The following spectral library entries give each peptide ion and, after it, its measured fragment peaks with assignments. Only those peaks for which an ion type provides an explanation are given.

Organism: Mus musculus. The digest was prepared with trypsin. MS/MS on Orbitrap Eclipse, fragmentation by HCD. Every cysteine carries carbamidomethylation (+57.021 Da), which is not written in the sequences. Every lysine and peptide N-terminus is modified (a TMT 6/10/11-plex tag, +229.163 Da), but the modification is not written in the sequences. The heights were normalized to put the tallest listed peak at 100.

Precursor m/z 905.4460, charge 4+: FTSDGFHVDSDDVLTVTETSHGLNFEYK
- 110.071 <100> imm. H
- 120.081 <17> imm. F
- 136.076 <8> imm. Y
- 171.113 <3> int GL
- 173.128 <3> int TV-CO
- 187.107 <4> int VD-CO
- 195.087 <6> int HG
- 201.123 <6> int TV
- 203.066 <3> int SD
- 203.102 <3> int TE-CO
- 209.139 <5> int HV-CO
- 213.087 <3> int TE-H2O
- 215.102 <3> int VD
- 215.139 <4> int LT
- 225.098 <5> int SH
- 230.170 <64> whole tag
- 231.097 <4> int TE
- 237.134 <3> int HV
- 282.120 <3> int SHG
- 318.093 <9> int DSD
- 342.155 <4> int GFH
- 349.243 <5> a1
- 352.161 <3> int HVD
- 376.275 <39> y1
- 377.238 <7> b1
- 417.161 <3> int VDSD
- 433.120 <10> int DSDD
- 478.286 <4> b2
- 511.250 <20> b7²⁺
- 539.338 <24> y2
- 560.785 <4> b8²⁺
- 565.317 <3> b3
- 618.298 <12> b9²⁺
- 661.813 <3> b10²⁺
- 668.381 <10> y3
- 680.344 <33> b4
- 719.325 <3> b11²⁺
- 737.366 <40> b5
- 767.836 <4> b12-H2O²⁺
- 776.840 <31> b12²⁺
- 815.449 <11> y4
- 826.373 <12> b13²⁺
- 826.876 <15> b13²⁺ isotope
- 856.438 <36> a6
- 884.433 <62> b6
- 924.436 <5> b15-H2O²⁺
- 924.936 <9> b15-H2O²⁺ isotope
- 929.491 <13> y5
- 1021.491 <6> b7
- 1022.496 <6> b7 isotope
- 1042.574 <7> y6
- 1099.597 <20> y7
- 1236.654 <3> y8
- 1237.656 <5> y8 isotope
- 1323.691 <4> y9
- 1424.733 <3> y10
- 1654.827 <2> y12
- 1655.822 <3> y12 isotope
Estimated probability: 0.99

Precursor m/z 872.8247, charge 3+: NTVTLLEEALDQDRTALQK
- 173.128 <4> int TV-CO
- 187.144 <4> int TL-CO
- 201.087 <3> int EA
- 201.123 <4> int TV
- 215.139 <7> int TL
- 230.170 <100> whole tag
- 243.134 <6> int LE
- 259.092 <5> int EE
- 284.160 <4> int TVT-H2O
- 302.171 <4> int TVT
- 316.218 <11> a1
- 344.213 <38> b1
- 376.276 <39> y1
- 417.266 <18> a2
- 427.251 <6> b2-H2O
- 445.261 <47> b2
- 464.793 <5> y6-NH3²⁺
- 473.306 <34> y6²⁺
- 487.308 <7> y2-NH3
- 504.334 <19> y2
- 516.335 <14> a3
- 526.319 <6> b3-H2O
- 544.329 <36> b3
- 586.340 <4> y8-NH3²⁺
- 594.849 <45> y8²⁺
- 617.382 <4> a4
- 617.419 <17> y3
- 627.367 <12> b4-H2O
- 645.377 <46> b4
- 652.363 <3> y9²⁺
- 688.456 <17> y4
- 730.466 <8> a5
- 740.450 <9> b5-H2O
- 744.423 <13> y11²⁺
- 758.461 <43> b5
- 789.502 <16> y5
- 808.944 <9> y12²⁺
- 866.822 <3> prec-H2O³⁺
- 867.153 <12> prec-NH3³⁺
- 928.578 <6> y6-NH3
- 930.007 <9> y14²⁺
- 945.604 <11> y6
- 986.547 <8> y15²⁺
- 1000.588 <19> b7
- 1037.073 <14> y16²⁺
- 1043.602 <7> y7-NH3
- 1086.607 <5> y17²⁺
- 1129.630 <17> b8
- 1137.131 <7> y18²⁺
- 1171.665 <6> y8-NH3
- 1188.689 <10> y8
- 1200.666 <12> b9
- 1286.689 <5> y9-NH3
- 1303.716 <6> y9
- 1313.750 <4> b10
- 1416.799 <5> y10
- 1428.776 <10> b11
- 1487.837 <6> y11
- 1616.880 <5> y12
- 1745.917 <6> y13
- 1859.005 <7> y14
Estimated probability: 0.99